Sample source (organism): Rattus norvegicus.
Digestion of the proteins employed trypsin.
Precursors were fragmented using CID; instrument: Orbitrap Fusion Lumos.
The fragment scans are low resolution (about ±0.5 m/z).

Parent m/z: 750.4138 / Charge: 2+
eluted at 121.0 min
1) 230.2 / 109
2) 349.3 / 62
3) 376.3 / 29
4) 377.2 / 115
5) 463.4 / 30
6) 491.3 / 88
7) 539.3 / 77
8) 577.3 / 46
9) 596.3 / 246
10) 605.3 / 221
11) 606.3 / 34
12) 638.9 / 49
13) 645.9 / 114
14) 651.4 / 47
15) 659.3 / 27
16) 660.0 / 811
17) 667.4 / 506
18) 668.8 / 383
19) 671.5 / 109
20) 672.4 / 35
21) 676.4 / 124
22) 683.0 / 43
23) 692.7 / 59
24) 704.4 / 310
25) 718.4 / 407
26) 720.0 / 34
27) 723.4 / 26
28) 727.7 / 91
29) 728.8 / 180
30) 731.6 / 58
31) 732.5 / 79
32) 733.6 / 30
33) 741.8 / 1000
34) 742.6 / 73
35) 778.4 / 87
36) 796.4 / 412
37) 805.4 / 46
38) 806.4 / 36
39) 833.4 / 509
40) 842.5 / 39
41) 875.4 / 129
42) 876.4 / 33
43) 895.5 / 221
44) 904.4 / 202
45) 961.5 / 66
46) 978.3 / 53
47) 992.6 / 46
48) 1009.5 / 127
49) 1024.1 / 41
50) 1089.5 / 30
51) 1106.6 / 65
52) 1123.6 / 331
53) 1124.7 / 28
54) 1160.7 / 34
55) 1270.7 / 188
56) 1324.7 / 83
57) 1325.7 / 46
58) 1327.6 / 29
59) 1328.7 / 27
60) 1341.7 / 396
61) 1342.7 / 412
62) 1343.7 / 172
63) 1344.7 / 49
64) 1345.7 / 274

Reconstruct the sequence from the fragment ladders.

The precursor, m/z 750.4138 with charge state 2+, has neutral mass 1498.813 Da.

Take water plus a proton (19.018) as the start and read the y series from the C-terminus:
y2 539.3: +520.3 = a gap consistent with K(+229.16) + Y
y3 596.3: +57.0 = G
y4 667.4: +71.1 = A
y5 796.4: +129.0 = E
y6 895.5: +99.1 = V
y7 1009.5: +114.0 = N
y8 1123.6: +114.1 = N
The whole peptide (MH+) lies 376.2 above the last y ion, matching F with the terminal +229.16

b-ion series, N-terminus onward, starting at 1.007 (a proton):
b1 377.2: +376.2 = F with the terminal +229.16
b2 491.3: +114.1 = N
b3 605.3: +114.0 = N
b4 704.4: +99.1 = V
b5 833.4: +129.0 = E
b6 904.4: +71.0 = A
b7 961.5: +57.1 = G
Taking water and the last b ion from MH+ leaves 520.3 = a gap consistent with K(+229.16) + Y

Putting the steps together: (tmt)-FNNVEAG<gap 520.3>. This is not a full sequence.

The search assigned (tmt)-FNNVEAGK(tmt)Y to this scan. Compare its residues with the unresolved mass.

The gap of 520.3 is K(tmt)Y, calculated 520.321.
Total: 1498.819 Da calculated, 1498.813 Da from the precursor.

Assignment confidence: 99%
Annotation: 349.3 -> a1, 377.2 -> b1, 463.4 -> a2, 491.3 -> b2, 539.3 -> y2, 577.3 -> a3, 596.3 -> y3, 605.3 -> b3, 606.3 -> b3 isotope, 660.0 -> b8++, 667.4 -> y4, 676.4 -> a4, 704.4 -> b4, 741.8 -> prec-H2O++, 778.4 -> y5-H2O, 796.4 -> y5, 805.4 -> a5, 833.4 -> b5, 895.5 -> y6, 904.4 -> b6, 961.5 -> b7, 1009.5 -> y7, 1106.6 -> y8-NH3, 1123.6 -> y8, 1124.7 -> y8 isotope